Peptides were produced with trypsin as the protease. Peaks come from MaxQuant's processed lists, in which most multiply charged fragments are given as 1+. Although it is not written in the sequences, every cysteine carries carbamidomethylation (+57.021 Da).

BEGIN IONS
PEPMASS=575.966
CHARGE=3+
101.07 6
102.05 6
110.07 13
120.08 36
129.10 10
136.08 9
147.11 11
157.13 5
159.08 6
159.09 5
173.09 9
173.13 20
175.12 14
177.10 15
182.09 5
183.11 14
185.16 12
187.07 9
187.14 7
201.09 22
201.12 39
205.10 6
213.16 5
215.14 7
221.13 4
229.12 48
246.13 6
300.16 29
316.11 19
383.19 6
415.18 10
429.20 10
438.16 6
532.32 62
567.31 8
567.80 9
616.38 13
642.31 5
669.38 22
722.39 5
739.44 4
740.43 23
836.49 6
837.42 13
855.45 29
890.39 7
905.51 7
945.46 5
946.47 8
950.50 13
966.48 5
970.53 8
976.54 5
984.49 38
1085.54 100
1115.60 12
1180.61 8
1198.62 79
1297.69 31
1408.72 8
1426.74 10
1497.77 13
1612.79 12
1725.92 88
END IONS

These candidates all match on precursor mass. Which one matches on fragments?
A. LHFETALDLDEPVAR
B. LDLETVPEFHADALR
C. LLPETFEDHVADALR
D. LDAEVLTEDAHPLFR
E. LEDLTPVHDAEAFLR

Option D, LDAEVLTEDAHPLFR.

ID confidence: secure
Explained peaks: 175.12: y1+, 532.32: y4+, 669.38: y5+, 740.43: y6+, 855.45: y7+, 984.49: y8+, 1085.54: y9+, 1198.62: y10+, 1297.69: y11+, 1426.74: y12+, 1497.77: y13+, 1612.79: y14+, 229.12: b2+, 300.16: b3+, 429.20: b4+, 966.48: y8-H2O+, 1180.61: y10-H2O+, 1408.72: y12-H2O+, 201.12: a2+, 159.08: DA-CO internal, 173.09: AE-CO internal, 185.16: VL-CO internal, 187.07: DA internal, 187.14: LT-CO internal, 201.09: AE internal, 213.16: VL internal, 215.14: LT internal, 316.11: DAE internal, 415.18: DAEV internal, 102.05: immonium E, 110.07: immonium H, 120.08: immonium F